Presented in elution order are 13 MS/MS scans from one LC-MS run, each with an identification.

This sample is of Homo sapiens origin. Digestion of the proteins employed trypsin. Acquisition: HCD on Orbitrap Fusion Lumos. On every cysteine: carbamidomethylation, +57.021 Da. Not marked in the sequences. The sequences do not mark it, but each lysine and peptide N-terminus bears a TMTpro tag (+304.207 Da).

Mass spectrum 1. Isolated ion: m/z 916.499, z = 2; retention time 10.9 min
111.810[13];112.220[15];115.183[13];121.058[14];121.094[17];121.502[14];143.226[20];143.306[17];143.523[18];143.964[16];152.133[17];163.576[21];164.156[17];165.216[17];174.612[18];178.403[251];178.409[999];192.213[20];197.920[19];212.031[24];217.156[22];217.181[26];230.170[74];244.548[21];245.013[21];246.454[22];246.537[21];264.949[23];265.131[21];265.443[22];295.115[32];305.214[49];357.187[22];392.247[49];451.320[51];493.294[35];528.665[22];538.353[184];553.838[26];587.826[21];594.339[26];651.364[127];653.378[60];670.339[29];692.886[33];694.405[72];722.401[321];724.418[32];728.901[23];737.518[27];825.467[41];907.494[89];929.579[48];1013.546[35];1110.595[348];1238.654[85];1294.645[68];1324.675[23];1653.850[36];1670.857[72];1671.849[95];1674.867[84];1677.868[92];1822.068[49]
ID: STTGAPSTTADSK (prob. 0.99)
Molecular formula: C64[13C]14H132N16[15N]4O29
Calculated monoisotopic mass: 1830.9820 Da
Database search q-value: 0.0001
Measured neutral mass: 1830.983 Da
Order not fixed by the main ion series: S7-T8
Ion assignments: 451.320: y1, 538.353: y2, 653.378: y3, 724.418: y4, 825.467: y5, 1013.546: y7, 1110.595: y8, 1238.654: y10, 392.247: b1, 493.294: b2, 594.339: b3, 651.364: b4, 722.401: b5, 1294.645: b11, 694.405: a5, 907.494: precursor-H2O++, 305.214: whole tag

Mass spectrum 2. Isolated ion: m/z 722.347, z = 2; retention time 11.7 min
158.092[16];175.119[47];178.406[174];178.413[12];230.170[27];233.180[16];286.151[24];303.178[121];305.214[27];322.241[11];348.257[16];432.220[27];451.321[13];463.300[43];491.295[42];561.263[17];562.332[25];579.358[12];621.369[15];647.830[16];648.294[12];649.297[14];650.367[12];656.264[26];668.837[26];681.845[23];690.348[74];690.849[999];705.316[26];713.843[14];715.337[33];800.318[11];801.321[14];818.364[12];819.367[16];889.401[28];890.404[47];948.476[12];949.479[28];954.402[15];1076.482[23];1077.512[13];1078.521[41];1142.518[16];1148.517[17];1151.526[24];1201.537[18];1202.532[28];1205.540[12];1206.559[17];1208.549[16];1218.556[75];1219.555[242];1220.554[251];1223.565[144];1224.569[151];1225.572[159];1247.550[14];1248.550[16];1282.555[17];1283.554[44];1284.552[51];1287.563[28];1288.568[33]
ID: WASM[+15.9949]SEEQR (prob. 0.90)
Molecular formula: C54[13C]7H95N15[15N]2O21S
Calculated monoisotopic mass: 1442.6785 Da
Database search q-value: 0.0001
Measured neutral mass: 1442.679 Da
Order not fixed by the main ion series: S3-M4
Ion assignments: 175.119: y1, 303.178: y2, 432.220: y3, 561.263: y4, 648.294: y5, 491.295: b1, 562.332: b2, 158.092: y1-NH3, 286.151: y2-NH3, 818.364: y7-CH4SO, 889.401: y8-CH4SO, 948.476: b6-CH4SO, 1077.512: b7-CH4SO, 463.300: a1, 621.369: a3, 690.348: precursor-CH4SO++, 305.214: whole tag

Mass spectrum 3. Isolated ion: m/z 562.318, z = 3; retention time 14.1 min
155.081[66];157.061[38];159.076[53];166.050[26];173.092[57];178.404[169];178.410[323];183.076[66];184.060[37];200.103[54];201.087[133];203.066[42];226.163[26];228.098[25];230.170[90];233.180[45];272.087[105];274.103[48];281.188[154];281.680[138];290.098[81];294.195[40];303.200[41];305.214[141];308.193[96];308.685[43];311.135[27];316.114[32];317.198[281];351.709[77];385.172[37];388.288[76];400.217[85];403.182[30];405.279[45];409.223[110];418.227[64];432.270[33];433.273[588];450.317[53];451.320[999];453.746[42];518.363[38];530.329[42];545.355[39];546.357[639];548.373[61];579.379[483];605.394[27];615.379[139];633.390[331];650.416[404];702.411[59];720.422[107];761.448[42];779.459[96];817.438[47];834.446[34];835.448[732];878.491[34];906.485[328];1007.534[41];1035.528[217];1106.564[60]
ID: QLSSDAEAQK (prob. 0.99)
Molecular formula: C59[13C]14H123N15[15N]4O25
Calculated monoisotopic mass: 1683.9289 Da
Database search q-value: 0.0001
Measured neutral mass: 1683.932 Da
Order not fixed by the main ion series: none
Ion assignments: 451.320: y1, 226.163: y1++, 579.379: y2, 650.416: y3, 779.459: y4, 418.227: y9+++, 433.273: b1, 546.357: b2, 633.390: b3, 720.422: b4, 835.448: b5, 906.485: b6, 1035.528: b7, 1106.564: b8, 281.680: y2-NH3++, 317.198: y3-NH3++, 761.448: y4-H2O, 615.379: b3-H2O, 702.411: b4-H2O, 817.438: b5-H2O, 405.279: a1, 518.363: a2, 605.394: a3, 878.491: a6, 1007.534: a7, 173.092: int AE-CO, 183.076: int AE-H2O, 200.103: int AQ, 201.087: int AE, 203.066: int SD, 272.087: int SSD-H2O, 274.103: int SDA, 290.098: int SSD, 316.114: int DAE, 403.182: int LSSD, 305.214: whole tag

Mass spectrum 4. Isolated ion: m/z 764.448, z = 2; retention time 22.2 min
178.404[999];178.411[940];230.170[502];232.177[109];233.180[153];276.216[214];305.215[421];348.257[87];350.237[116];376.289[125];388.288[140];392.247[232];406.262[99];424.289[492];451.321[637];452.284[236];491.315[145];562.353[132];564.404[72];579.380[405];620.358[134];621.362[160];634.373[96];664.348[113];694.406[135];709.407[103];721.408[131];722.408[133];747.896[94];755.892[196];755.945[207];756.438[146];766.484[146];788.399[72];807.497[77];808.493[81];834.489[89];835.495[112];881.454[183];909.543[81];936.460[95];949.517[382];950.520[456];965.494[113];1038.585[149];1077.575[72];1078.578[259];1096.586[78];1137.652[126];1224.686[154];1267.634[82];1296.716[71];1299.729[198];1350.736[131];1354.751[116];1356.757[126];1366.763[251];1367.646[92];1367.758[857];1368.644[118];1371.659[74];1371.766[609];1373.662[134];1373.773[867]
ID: SVETLDQK (prob. 0.99)
Molecular formula: C54[13C]14H116N12[15N]4O22
Calculated monoisotopic mass: 1526.8801 Da
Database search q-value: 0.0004
Measured neutral mass: 1526.881 Da
Order not fixed by the main ion series: none
Ion assignments: 451.321: y1, 579.380: y2, 694.406: y3, 807.497: y4, 392.247: b1, 491.315: b2, 620.358: b3, 721.408: b4, 834.489: b5, 949.517: b6, 1077.575: b7, 562.353: y2-NH3, 305.215: whole tag, 808.493: y4 13C, 950.520: b6 13C

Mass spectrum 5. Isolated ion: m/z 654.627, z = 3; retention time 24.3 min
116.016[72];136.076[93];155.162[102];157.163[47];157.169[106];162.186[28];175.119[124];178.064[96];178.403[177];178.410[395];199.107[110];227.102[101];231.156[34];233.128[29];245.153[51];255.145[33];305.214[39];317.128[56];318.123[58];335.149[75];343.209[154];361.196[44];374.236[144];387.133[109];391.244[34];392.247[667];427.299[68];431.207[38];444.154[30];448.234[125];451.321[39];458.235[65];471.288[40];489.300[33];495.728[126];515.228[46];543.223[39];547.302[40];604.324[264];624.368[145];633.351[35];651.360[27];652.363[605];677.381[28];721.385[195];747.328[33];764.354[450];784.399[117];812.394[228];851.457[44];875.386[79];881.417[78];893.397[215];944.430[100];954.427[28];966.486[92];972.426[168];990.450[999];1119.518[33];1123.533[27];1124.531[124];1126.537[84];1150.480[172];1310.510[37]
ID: SPYCCPECGVLCR (prob. 0.99)
Molecular formula: C74[13C]7H129N21[15N]2O25S4
Calculated monoisotopic mass: 1960.8588 Da
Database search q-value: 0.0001
Measured neutral mass: 1960.859 Da
Order not fixed by the main ion series: none
Ion assignments: 175.119: y1, 335.149: y2, 448.234: y3, 547.302: y4, 604.324: y5, 764.354: y6, 893.397: y7, 990.450: y8, 495.728: y8++, 1150.480: y9, 1310.510: y10, 392.247: b1, 489.300: b2, 652.363: b3, 812.394: b4, 972.426: b5, 318.123: y2-NH3, 431.207: y3-NH3, 747.328: y6-NH3, 875.386: y7-H2O, 471.288: b2-H2O, 624.368: a3, 784.399: a4, 944.430: a5, 199.107: int PE-CO, 227.102: int PE, 317.128: int CGV, 387.133: int CPE, 444.154: int PECG, 543.223: int PECGV, 136.076: Imm-Y, 305.214: whole tag

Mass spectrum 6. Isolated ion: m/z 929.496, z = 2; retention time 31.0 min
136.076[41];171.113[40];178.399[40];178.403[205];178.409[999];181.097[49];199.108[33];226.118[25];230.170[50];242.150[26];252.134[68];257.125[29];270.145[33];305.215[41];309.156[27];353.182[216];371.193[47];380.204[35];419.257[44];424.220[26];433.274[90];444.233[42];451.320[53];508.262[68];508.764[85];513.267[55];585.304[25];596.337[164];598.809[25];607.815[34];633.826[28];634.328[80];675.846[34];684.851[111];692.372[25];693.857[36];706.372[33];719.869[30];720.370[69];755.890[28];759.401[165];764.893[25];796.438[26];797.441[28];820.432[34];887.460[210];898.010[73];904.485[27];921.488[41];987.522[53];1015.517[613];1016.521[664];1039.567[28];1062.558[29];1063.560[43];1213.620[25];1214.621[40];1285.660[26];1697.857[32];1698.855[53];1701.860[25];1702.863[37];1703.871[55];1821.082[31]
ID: NLCQLESEEK (prob. 0.90)
Molecular formula: C66[13C]14H134N16[15N]4O27S
Calculated monoisotopic mass: 1856.9799 Da
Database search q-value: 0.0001
Measured neutral mass: 1856.977 Da
Order not fixed by the main ion series: L2-C3, L5-E6, S7-E9
Ion assignments: 451.320: y1, 796.438: y4, 720.370: y9++, 419.257: b1, 692.372: b3, 820.432: b4, 1062.558: b6, 305.215: whole tag

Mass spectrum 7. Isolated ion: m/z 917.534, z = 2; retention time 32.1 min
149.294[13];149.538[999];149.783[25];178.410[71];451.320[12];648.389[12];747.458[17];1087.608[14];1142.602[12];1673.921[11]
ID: LTEVHEELQK (prob. 0.90)
Molecular formula: C69[13C]14H138N16[15N]4O25
Calculated monoisotopic mass: 1833.0493 Da
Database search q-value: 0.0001
Measured neutral mass: 1833.053 Da
Order not fixed by the main ion series: L1-E3, H5-E7, L8-Q9
Ion assignments: 451.320: y1, 1087.608: y6, 648.389: b3, 747.458: b4, 1142.602: b7

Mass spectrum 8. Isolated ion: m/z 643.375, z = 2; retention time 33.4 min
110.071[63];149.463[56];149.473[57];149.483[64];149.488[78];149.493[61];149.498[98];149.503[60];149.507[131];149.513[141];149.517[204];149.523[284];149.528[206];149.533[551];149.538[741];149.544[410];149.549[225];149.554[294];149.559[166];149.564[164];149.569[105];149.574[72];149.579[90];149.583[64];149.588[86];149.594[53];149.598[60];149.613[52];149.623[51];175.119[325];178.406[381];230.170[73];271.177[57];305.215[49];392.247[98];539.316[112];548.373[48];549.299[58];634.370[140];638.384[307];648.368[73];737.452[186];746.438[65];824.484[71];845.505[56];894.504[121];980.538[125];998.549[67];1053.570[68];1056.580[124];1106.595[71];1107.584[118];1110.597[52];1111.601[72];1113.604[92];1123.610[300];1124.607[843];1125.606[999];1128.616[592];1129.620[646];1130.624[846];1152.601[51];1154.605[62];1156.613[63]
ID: SFVVSSSLR (prob. 0.90)
Molecular formula: C51[13C]7H97N13[15N]2O17
Calculated monoisotopic mass: 1284.7362 Da
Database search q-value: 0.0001
Measured neutral mass: 1284.735 Da
Order not fixed by the main ion series: none
Ion assignments: 175.119: y1, 549.299: y5, 648.368: y6, 894.504: y8, 392.247: b1, 539.316: b2, 638.384: b3, 737.452: b4, 824.484: b5, 998.549: b7, 271.177: y2-NH3, 980.538: b7-H2O, 634.370: precursor-H2O++, 305.215: whole tag

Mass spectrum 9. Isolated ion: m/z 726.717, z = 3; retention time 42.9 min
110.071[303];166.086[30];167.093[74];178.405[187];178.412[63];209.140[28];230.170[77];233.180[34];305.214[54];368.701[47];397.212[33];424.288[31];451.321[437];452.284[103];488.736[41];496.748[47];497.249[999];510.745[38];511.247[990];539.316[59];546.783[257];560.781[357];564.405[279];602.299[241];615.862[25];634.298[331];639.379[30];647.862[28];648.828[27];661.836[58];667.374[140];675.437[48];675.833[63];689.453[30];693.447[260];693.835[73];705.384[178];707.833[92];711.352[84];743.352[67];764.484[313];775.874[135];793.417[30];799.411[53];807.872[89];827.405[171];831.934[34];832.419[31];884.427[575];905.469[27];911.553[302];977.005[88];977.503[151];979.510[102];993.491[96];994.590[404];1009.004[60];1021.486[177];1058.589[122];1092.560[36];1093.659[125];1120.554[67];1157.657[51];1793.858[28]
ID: FSQCGHVM[+15.9949]FAEIK (prob. 0.99)
Molecular formula: C85[13C]14H154N20[15N]4O26S2
Calculated monoisotopic mass: 2177.1259 Da
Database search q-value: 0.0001
Measured neutral mass: 2177.129 Da
Order not fixed by the main ion series: none
Ion assignments: 451.321: y1, 564.405: y2, 693.447: y3, 764.484: y4, 911.553: y5, 1058.589: y6, 1157.657: y7, 647.862: y8++, 452.284: b1, 539.316: b2, 667.374: b3, 827.405: b4, 884.427: b5, 1021.486: b6, 511.247: b6++, 1120.554: b7, 560.781: b7++, 634.298: b8++, 707.833: b9++, 743.352: b10++, 807.872: b11++, 675.437: y3-H2O, 994.590: y6-CH4SO, 1093.659: y7-CH4SO, 615.862: y8-CH4SO++, 424.288: a1, 639.379: a3, 799.411: a4, 993.491: a6, 1092.560: a7, 705.384: precursor-CH4SO+++, 110.071: Imm-H, 305.214: whole tag

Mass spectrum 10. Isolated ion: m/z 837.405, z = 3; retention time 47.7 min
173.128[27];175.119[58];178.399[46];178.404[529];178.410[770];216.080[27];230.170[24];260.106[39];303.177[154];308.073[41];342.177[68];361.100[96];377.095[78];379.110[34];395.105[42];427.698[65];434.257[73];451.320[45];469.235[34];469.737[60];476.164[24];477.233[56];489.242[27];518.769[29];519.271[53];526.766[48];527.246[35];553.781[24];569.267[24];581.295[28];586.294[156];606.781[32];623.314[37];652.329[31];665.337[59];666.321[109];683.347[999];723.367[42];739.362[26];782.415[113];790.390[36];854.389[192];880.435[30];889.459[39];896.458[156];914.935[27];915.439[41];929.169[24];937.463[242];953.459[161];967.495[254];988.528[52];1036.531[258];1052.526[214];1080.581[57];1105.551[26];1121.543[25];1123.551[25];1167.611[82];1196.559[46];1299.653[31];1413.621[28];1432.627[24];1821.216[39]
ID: EM[+15.9949]SADVVCMSLANVPPGEQR (prob. 0.99)
Molecular formula: C97[13C]7H173N27[15N]2O36S3
Calculated monoisotopic mass: 2509.1936 Da
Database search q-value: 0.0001
Measured neutral mass: 2509.193 Da
Order not fixed by the main ion series: S3-A4, C8-M9, G17-E18
Ion assignments: 175.119: y1, 303.177: y2, 489.242: y4, 586.294: y5, 683.347: y6, 342.177: y6++, 782.415: y7, 896.458: y8, 967.495: y9, 1080.581: y10, 1167.611: y11, 434.257: b1, 581.295: b2, 739.362: b4, 854.389: b5, 953.459: b6, 1052.526: b7, 569.267: y5-NH3, 665.337: y6-H2O, 666.321: y6-NH3, 790.390: b5-CH4SO, 889.459: b6-CH4SO, 988.528: b7-CH4SO, 260.106: int VC, 361.100: int CMS-H2O, 379.110: int CMS

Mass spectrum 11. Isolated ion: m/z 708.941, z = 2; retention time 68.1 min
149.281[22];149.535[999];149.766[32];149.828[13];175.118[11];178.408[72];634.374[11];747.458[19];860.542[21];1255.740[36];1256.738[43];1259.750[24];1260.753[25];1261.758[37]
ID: SLELIPLTAR (prob. 0.90)
Molecular formula: C58[13C]7H114N14[15N]2O18
Calculated monoisotopic mass: 1415.8673 Da
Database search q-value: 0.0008
Measured neutral mass: 1415.867 Da
Order not fixed by the main ion series: S1-E3, P6-A9
Ion assignments: 175.118: y1, 634.374: b3, 747.458: b4, 860.542: b5

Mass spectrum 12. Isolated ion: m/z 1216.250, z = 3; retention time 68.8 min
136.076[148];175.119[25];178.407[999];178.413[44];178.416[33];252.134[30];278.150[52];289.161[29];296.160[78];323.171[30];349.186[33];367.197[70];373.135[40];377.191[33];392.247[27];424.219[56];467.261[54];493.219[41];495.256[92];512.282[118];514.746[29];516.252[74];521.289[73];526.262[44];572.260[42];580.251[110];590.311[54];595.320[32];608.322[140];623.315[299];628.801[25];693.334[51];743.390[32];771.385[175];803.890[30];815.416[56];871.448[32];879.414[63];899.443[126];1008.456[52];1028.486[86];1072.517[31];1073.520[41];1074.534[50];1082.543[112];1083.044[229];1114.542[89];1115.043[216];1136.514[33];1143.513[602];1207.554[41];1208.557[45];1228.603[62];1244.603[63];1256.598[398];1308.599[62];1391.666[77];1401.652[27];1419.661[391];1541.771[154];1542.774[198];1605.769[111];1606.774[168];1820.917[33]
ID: SESYQEDIYPPTAGAQPSLTAQEWLSGM[+15.9949]NR (prob. 0.99)
Molecular formula: C152[13C]7H241N39[15N]2O55S
Calculated monoisotopic mass: 3645.7218 Da
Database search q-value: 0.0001
Measured neutral mass: 3645.728 Da
Order not fixed by the main ion series: P10-Q16, P17-L19, G27-M28
Ion assignments: 175.119: y1, 289.161: y2, 493.219: y4, 580.251: y5, 693.334: y6, 879.414: y7, 1008.456: y8, 1136.514: y9, 1207.554: y10, 1308.599: y11, 1605.769: y14, 1114.542: y21++, 392.247: b1, 521.289: b2, 608.322: b3, 771.385: b4, 899.443: b5, 1028.486: b6, 1143.513: b7, 1256.598: b8, 1419.661: b9, 516.252: y5-CH4SO, 815.416: y7-CH4SO, 1072.517: y9-CH4SO, 1244.603: y11-CH4SO, 1541.771: y14-CH4SO, 1082.543: y21-CH4SO++, 590.311: b3-H2O, 1401.652: b9-H2O, 743.390: a4, 871.448: a5, 1228.603: a8, 1391.666: a9, 278.150: int PPT-H2O, 296.160: int PPT, 367.197: int PPTA, 373.135: int QED, 424.219: int PPTAG, 495.256: int PPTAGA, 526.262: int PTAGAQ, 136.076: Imm-Y, 1073.520: y9-CH4SO 13C, 1083.044: y21-CH4SO++ 13C, 1115.043: y21++ 13C, 1208.557: y10 13C, 1542.774: y14-CH4SO 13C, 1606.774: y14 13C

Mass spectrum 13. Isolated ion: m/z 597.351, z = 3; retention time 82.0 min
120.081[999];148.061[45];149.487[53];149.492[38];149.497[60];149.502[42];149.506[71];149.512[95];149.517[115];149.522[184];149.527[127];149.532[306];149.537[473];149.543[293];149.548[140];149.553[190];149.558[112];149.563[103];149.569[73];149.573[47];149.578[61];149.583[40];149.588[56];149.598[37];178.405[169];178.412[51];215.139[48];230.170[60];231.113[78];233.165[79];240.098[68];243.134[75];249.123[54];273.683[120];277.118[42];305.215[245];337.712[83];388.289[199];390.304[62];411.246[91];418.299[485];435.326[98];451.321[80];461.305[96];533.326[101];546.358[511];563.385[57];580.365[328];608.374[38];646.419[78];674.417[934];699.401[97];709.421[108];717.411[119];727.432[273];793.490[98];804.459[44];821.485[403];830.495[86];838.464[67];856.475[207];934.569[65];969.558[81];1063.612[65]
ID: LQQFLEFKE (prob. 0.99)
Molecular formula: C72[13C]14H134N14[15N]4O22
Calculated monoisotopic mass: 1789.0271 Da
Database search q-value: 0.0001
Measured neutral mass: 1789.031 Da
Order not fixed by the main ion series: none
Ion assignments: 148.061: y1, 580.365: y2, 727.432: y3, 856.475: y4, 969.558: y5, 418.299: b1, 546.358: b2, 674.417: b3, 821.485: b4, 934.569: b5, 1063.612: b6, 709.421: y3-H2O, 838.464: y4-H2O, 804.459: b4-NH3, 390.304: a1, 646.419: a3, 793.490: a4, 215.139: int LE-CO, 243.134: int LE, 249.123: int EF-CO, 277.118: int EF, 120.081: Imm-F, 305.215: whole tag